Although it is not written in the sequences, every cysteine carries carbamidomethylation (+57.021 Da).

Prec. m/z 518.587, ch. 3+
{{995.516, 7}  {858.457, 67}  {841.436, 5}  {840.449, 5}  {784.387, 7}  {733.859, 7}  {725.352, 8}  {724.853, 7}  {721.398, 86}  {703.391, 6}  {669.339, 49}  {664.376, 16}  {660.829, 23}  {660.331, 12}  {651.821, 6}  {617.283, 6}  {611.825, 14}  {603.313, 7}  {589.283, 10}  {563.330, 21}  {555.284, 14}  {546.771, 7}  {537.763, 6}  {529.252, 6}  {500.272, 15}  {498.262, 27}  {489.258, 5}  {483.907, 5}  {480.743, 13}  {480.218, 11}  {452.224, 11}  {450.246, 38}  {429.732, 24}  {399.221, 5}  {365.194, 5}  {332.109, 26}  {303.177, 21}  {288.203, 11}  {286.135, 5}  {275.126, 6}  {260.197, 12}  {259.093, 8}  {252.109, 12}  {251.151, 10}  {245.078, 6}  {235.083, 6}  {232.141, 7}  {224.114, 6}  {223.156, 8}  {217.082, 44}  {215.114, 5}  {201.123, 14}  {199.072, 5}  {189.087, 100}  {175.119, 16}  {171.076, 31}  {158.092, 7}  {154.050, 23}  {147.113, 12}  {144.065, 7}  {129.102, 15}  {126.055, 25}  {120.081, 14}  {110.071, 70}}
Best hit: SEDLNHHGTLFAGR, 0.99
Modified residues: none | Backbone bonds with an ion: 13 of 13 | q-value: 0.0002 | Neutral mass: 1552.739 Da | Stretches of unproven order: none
Peak assignments:
m/z 189.087: a2
m/z 721.398: y7
m/z 110.071: H immonium
m/z 858.457: y8
m/z 669.339: y12 2+
m/z 217.082: b2
m/z 450.246: y4
m/z 498.262: y9 2+
m/z 332.109: b3
m/z 429.732: y8 2+
m/z 660.829: y12-NH3 2+
m/z 563.330: y5
m/z 303.177: y3
m/z 175.119: y1
m/z 664.376: y6
m/z 611.825: y11 2+
m/z 120.081: F immonium
m/z 555.284: y10 2+
m/z 252.109: internal NH
m/z 660.331: y12-H2O 2+
m/z 480.218: internal DLNH
m/z 725.352: y13-NH3 2+
m/z 603.313: y11-NH3 2+
m/z 546.771: y10-NH3 2+
m/z 724.853: y13-H2O 2+
m/z 995.516: y9
m/z 158.092: y1-NH3
m/z 232.141: y2
m/z 733.859: y13 2+
m/z 275.126: internal HH
m/z 703.391: y7-H2O
m/z 617.283: b11-H2O 2+
m/z 224.114: internal NH-CO
m/z 245.078: internal ED
m/z 840.449: y8-H2O
m/z 489.258: y9-H2O 2+
m/z 365.194: internal LNH
m/z 841.436: y8-NH3
m/z 215.114: y2-NH3
m/z 199.072: b2-H2O

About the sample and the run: Protease used: trypsin. Instrument used: Orbitrap Exploris 480. Fragmentation used: HCD.